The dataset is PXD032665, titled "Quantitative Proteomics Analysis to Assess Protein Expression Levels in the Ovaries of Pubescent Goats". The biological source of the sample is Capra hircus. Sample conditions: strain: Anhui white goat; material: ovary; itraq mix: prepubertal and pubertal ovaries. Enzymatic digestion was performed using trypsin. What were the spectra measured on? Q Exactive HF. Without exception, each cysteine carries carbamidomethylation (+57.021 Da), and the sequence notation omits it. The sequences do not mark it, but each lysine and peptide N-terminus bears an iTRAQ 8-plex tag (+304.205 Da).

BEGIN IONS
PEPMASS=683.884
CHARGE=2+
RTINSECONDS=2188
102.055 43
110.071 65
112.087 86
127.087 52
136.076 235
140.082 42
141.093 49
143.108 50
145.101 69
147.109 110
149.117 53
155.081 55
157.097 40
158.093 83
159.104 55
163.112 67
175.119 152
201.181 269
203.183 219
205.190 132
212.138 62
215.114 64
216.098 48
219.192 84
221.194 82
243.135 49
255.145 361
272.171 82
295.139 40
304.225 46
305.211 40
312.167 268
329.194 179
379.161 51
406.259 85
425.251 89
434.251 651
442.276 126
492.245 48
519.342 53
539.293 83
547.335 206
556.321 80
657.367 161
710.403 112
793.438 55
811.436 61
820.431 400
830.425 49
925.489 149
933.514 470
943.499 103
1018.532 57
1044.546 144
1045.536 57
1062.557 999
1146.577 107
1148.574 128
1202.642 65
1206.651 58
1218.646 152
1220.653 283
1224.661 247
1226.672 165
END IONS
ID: EIYTNLGPR [firm, 99%]
PTMs: only the fixed ones
Molecular formula: C54[13C]7H99N16[15N]O18
Calculated mass: 1365.7559 Da
Intensity explained: 52%
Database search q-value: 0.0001
Measured neutral mass: 1365.753 Da
Order not shown by the fragments: none
Fragment assignments: 175.119 y1, 272.171 y2, 329.194 y3, 442.276 y4, 556.321 y5, 657.367 y6, 820.431 y7, 933.514 y8, 434.251 b1, 547.335 b2, 710.403 b3, 811.436 b4, 925.489 b5, 158.093 y1-NH3, 255.145 y2-NH3, 312.167 y3-NH3, 425.251 y4-NH3, 539.293 y5-NH3, 793.438 b4-H2O, 406.259 a1, 519.342 a2, 127.087 GP-CO internal, 155.081 GP internal, 216.098 TN internal, 379.161 YTN internal, 492.245 IYTN internal, 102.055 immonium E, 112.087 immonium R-NH3, 136.076 immonium Y, 305.211 cleaved tag